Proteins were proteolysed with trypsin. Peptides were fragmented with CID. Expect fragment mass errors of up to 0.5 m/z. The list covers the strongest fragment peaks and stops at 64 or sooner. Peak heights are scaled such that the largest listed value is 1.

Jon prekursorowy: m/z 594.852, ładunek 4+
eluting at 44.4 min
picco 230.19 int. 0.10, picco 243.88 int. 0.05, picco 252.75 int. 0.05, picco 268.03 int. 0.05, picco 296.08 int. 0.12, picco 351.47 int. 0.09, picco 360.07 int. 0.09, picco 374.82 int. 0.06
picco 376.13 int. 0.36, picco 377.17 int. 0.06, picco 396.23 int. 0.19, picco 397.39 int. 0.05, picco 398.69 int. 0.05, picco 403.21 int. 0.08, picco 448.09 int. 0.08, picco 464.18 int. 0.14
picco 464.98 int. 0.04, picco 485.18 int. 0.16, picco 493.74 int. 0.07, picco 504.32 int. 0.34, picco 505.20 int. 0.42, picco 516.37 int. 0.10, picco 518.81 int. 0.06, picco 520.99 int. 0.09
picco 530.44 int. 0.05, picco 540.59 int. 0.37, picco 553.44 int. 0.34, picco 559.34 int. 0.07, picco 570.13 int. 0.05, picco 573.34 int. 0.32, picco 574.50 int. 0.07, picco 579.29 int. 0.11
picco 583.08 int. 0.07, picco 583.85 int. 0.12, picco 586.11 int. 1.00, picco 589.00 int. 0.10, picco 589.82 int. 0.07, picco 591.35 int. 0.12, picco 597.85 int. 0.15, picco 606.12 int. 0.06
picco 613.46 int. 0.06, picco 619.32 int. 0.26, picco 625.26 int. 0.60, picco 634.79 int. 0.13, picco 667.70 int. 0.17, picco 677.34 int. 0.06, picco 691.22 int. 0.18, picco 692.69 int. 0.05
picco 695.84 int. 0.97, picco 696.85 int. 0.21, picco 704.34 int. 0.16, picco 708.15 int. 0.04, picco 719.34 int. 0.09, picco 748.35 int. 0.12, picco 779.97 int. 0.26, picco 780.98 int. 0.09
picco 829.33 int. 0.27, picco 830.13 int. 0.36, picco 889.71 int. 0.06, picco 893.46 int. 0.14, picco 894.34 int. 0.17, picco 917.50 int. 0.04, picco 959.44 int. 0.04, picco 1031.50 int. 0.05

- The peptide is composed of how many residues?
  16 residues long.

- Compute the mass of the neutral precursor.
  Taking the proton mass 1.00728 off the m/z and then multiplying by 4 gives 2375.379 Da.

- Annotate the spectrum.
  b9++ 695.84 | y1 376.13 | y2 504.32 | b12++ 829.33 | b11++ 779.97 | b13++ 893.46 | y3 591.35 | y4 719.34 | y6 889.71 | y1 iso1 377.17 | y2++ 252.75

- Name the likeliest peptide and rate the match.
    [TMT6plex]-ATGQSYK[TMT6plex]PVPAVQSQK[TMT6plex] (99%)

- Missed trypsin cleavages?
  It has none.

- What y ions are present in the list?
  y1, y2, y3, y4 and y6.

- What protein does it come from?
  Calcium-dependent secretion activator 2 (Cadps2, Q8BYR5, Mus musculus), residues 592 to 607.